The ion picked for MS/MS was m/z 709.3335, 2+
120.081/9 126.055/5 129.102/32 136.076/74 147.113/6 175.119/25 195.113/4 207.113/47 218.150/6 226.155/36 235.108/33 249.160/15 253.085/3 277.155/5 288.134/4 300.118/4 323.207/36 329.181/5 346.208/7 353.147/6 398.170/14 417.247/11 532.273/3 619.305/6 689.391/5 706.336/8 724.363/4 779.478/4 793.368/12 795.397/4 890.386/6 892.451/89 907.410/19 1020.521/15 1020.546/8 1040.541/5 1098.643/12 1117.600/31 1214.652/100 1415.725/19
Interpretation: SFYLNSSSDAQAK
Reliability: 0.99
PTMs: none | Chemical formula: C61H92N16O23 | Monoisotopic mass: 1416.6521 Da | Mass error: +0.2 ppm | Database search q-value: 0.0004 | Organism: Spodoptera frugiperda | Observed mass: 1416.652 Da
Fragment matches:
120.081/9 [immonium F] 126.055/5 [?] 129.102/32 [y1-H2O] 136.076/74 [immonium Y] 147.113/6 [y1] 175.119/25 [?] 195.113/4 [?] 207.113/47 [a2] 218.150/6 [y2] 226.155/36 [?] 235.108/33 [b2] 249.160/15 [?] 253.085/3 [?] 277.155/5 [?] 288.134/4 [?] 300.118/4 [?] 323.207/36 [?] 329.181/5 [y3-NH3] 346.208/7 [y3] 353.147/6 [?] 398.170/14 [b3] 417.247/11 [y4] 532.273/3 [y5] 619.305/6 [y6] 689.391/5 [?] 706.336/8 [y7] 724.363/4 [?] 779.478/4 [?] 793.368/12 [y8] 795.397/4 [?] 890.386/6 [y9-NH3] 892.451/89 [?] 907.410/19 [y9] 1020.521/15 [?] 1020.546/8 [?] 1040.541/5 [?] 1098.643/12 [?] 1117.600/31 [?] 1214.652/100 [?] 1415.725/19 [?]

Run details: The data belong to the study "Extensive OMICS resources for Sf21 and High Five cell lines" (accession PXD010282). Organisms in this study: Spodoptera frugiperda and Trichoplusia ni. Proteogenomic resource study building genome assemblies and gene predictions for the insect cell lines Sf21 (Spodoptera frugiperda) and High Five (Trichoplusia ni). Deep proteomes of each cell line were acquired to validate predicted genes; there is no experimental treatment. Sample conditions: strain: Sf21; material: cells; extract: tryptic peptides, high pH reversed-phase prefractionated; method: MaxQuant Andromeda peak list, HCD FTMS. Peptides were generated by digestion with trypsin. Fragment m/z values are singly charged equivalents where a charge could be assigned, and as recorded otherwise.